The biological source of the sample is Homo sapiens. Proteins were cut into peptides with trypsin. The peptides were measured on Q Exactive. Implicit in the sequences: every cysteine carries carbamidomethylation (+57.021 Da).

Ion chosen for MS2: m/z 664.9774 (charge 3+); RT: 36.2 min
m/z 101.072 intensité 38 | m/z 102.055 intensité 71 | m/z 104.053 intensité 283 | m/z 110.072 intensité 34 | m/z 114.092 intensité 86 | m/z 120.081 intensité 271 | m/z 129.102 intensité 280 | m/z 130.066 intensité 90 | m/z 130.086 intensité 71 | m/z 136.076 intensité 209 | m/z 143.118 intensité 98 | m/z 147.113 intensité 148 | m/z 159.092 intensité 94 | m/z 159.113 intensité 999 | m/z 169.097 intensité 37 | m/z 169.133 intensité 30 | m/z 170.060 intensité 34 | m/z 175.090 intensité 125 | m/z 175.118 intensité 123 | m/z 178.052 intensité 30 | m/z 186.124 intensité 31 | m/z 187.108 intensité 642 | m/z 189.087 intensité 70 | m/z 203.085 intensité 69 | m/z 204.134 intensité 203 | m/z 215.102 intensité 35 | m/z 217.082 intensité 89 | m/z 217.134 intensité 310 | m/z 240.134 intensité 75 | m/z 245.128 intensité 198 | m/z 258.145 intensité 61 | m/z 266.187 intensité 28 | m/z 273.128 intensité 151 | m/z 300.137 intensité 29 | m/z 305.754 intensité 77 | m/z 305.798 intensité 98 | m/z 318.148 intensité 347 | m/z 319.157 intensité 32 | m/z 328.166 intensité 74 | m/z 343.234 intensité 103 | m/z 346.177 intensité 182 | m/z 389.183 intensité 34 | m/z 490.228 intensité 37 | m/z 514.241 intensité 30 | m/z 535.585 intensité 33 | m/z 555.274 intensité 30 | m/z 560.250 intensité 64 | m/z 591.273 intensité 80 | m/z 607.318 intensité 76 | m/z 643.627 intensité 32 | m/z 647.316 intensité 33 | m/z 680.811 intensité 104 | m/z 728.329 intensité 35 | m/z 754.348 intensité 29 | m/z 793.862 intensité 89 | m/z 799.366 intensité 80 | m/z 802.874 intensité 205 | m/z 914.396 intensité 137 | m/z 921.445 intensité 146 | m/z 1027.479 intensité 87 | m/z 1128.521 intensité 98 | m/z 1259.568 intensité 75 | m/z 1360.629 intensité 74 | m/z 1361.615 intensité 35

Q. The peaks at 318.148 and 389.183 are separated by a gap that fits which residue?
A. Peak-to-peak difference 71.035; matches alanine (A), residue mass 71.037.

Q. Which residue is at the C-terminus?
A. Lysine, written K.

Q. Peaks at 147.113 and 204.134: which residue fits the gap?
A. A difference of 57.021 is observed; it matches glycine (G), residue mass 57.021.

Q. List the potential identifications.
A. SVMAPFTMTIDAHTNGN[+0.9840]GK, 95%; or SVMAPFTMTIDAHTN[+0.9840]GNGK, 5%

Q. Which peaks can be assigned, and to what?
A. a2 (159.113), b2 (187.108), b3 (318.148), int PF-CO (217.134), imm M (104.053), y1-H2O (129.102), imm F (120.081), y15²⁺ (802.874), y2 (204.134), int PF (245.128), int PFT (346.177), y1 (147.113), y9 (914.396), int MA-CO (175.090), y13²⁺ (680.811), y11 (1128.521), y15-H2O²⁺ (793.862), y10 (1027.479), y8 (799.366), y6 (591.273), y12 (1259.568), int PFT-H2O (328.166), y13 (1360.629), y1-NH3 (130.086), int MA (203.085), b2-H2O (169.097), y5 (490.228), y7 (728.329), imm H (110.072), b4 (389.183), y3 (319.157), y2-H2O (186.124), y10²⁺ (514.241), y14²⁺ (754.348), b3-H2O (300.137)

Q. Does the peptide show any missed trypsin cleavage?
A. The peptide contains none.

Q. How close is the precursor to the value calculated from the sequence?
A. Calculation gives m/z 664.9766, hence an error of +1.1 ppm.

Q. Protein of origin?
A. Apolipoprotein B-100 (APOB, P04114), residues 1898 to 1916.

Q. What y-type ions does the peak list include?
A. y1, y2, y3, y5, y6, y7, y8, y9, y10, y11, y12, y13, y14 and y15.